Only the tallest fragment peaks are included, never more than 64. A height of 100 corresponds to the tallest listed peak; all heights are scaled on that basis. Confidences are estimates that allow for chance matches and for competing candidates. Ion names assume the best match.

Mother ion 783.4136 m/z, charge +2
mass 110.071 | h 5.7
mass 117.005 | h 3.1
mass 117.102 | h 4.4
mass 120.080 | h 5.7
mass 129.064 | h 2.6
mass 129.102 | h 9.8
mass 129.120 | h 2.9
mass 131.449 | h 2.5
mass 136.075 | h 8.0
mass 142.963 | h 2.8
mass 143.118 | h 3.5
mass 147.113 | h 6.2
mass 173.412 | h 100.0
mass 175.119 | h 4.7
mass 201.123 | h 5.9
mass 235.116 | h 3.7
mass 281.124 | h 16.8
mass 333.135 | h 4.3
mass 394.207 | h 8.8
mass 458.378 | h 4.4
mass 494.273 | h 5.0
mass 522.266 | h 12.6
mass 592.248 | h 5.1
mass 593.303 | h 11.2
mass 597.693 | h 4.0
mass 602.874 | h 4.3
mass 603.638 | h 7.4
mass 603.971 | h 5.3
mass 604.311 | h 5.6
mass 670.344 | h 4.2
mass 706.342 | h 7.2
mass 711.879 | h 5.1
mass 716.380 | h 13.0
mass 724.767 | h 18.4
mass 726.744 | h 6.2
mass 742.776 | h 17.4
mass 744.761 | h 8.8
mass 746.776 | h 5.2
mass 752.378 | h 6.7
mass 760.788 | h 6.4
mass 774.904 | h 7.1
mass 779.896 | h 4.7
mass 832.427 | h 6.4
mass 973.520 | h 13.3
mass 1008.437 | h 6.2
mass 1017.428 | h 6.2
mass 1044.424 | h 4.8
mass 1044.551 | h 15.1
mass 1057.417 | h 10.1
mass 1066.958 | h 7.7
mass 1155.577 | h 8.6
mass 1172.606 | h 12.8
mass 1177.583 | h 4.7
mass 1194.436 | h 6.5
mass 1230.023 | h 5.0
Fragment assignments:
- Imm-H, 110.071
- y1-H2O, 129.102
- y1, 147.113
- b2, 281.124
- b3, 394.207
- a4, 494.273
- b4, 522.266
- b5, 593.303
- y13++, 711.879
- y6, 716.380
- prec-NH3++, 774.904
- b8-H2O, 832.427
- y9, 973.520
- y10, 1044.551
- y11-NH3, 1155.577
- y11, 1172.606
- b11, 1177.583
Likeliest peptide: [Acetyl]-THLQAGLSPETLEK [0.50]; or [Acetyl]-THLQAGLSPETIEK [0.50]
Neutral mass: 1564.813 Da

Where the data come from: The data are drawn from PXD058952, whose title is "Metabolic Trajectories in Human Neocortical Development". The sample was taken from Homo sapiens. Digest: trypsin. Note that the data were acquired on Orbitrap Fusion with HCD fragmentation.